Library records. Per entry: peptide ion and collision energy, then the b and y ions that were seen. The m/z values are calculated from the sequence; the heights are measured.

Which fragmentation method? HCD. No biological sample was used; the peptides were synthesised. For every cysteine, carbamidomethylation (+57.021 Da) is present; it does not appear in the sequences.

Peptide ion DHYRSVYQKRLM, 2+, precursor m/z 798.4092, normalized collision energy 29
253.093[2.0] (b2);572.258[1.0] (b4);
667.342[8.0] (b10 2+);672.366[2.0] (y10 2+);
723.884[3.0] (b11 2+);740.896[100.0] (y11 2+);
1024.561[2.0] (y8)

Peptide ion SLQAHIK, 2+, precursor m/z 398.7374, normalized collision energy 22
147.113[10.0] (y1);201.123[51.0] (b2);
260.197[7.0] (y2);298.679[14.0] (y5 2+);
329.182[4.0] (b3);355.221[15.0] (y6 2+);
397.256[7.0] (y3);468.293[32.0] (y4);
537.278[6.0] (b5);596.352[100.0] (y5);
650.362[7.0] (b6);709.436[2.0] (y6)

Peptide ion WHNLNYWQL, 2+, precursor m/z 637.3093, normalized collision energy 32
132.102[14.0] (y1);260.160[22.0] (y2);
324.146[36.0] (b2);333.161[5.0] (b5 2+);
438.188[23.0] (b3);446.240[4.0] (y3);
507.733[4.0] (b7 2+);551.273[14.0] (b4);
665.315[38.0] (b5);828.379[100.0] (b6);
1014.458[24.0] (b7);1142.517[3.0] (b8)

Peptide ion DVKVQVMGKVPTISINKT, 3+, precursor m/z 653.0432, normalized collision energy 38
120.066[35.8] (y1);215.103[22.6] (b2);
248.160[73.6] (y2);285.666[5.7] (b5 2+);
343.198[30.2] (b3);362.203[60.4] (y3);
437.256[47.2] (y8 2+);442.266[98.1] (b4);
475.287[17.0] (y4);542.813[17.0] (b10 2+);
562.320[56.6] (y5);570.325[54.7] (b5);
579.348[3.8] (y11 2+);641.863[5.7] (b12 2+);
669.393[52.8] (b6);675.404[34.0] (y6);
758.432[13.2] (y14 2+);776.451[30.2] (y7);
800.433[26.4] (b7);855.485[18.9] (b16 2+);
857.455[26.4] (b8);873.504[100.0] (y8);
972.572[11.3] (y9);985.550[24.5] (b9);
1084.618[13.2] (b10);1157.689[5.7] (y11)

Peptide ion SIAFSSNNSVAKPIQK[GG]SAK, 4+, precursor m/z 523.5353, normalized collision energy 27
147.113[5.0] (y1);201.123[47.0] (b2);
218.150[2.0] (y2);272.160[16.0] (b3);
305.182[4.0] (y3);419.229[5.0] (b4);
443.261[17.0] (y7 2+);506.261[5.0] (b5);
507.309[11.0] (y8 2+);542.827[46.0] (y9 2+);
547.320[7.0] (y4);558.304[3.0] (y15 3+);
592.362[56.0] (y10 2+);596.320[3.0] (b16 3+);
607.327[15.0] (y16 3+);625.330[18.0] (b17 3+);
635.878[47.0] (y11 2+);675.378[7.0] (y5);
692.899[26.0] (y12 2+);707.336[3.0] (b7);
749.920[16.0] (y13 2+);788.462[3.0] (y6);
793.436[31.0] (y14 2+);821.379[3.0] (b8);
836.952[100.0] (y15 2+);885.515[48.0] (y7);
908.411[2.0] (b9);910.487[2.0] (y16 2+);
1013.610[2.0] (y8);1084.647[5.0] (y9)

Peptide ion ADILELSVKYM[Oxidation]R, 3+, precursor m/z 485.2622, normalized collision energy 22
187.071[17.0] (b2);300.155[11.0] (b3);
400.210[4.0] (y6 2+);413.239[1.0] (b4);
456.752[11.0] (y7 2+);485.284[28.0] (b9 2+);
521.273[46.0] (y8 2+);577.816[100.0] (y9 2+);
613.313[2.0] (y4);634.358[75.0] (y10 2+);
691.871[31.0] (y11 2+);742.398[4.0] (b7);
799.413[3.0] (y6);912.497[1.0] (y7)

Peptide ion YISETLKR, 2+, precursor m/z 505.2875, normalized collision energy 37
175.119[28.0] (y1);259.176[1.0] (y4 2+);
277.155[7.0] (b2);303.214[3.0] (y2);
364.187[1.0] (b3);367.214[6.0] (y6 2+);
416.298[4.0] (y3);423.756[3.0] (y7 2+);
517.346[18.0] (y4);646.388[9.0] (y5);
733.420[100.0] (y6);846.504[10.0] (y7)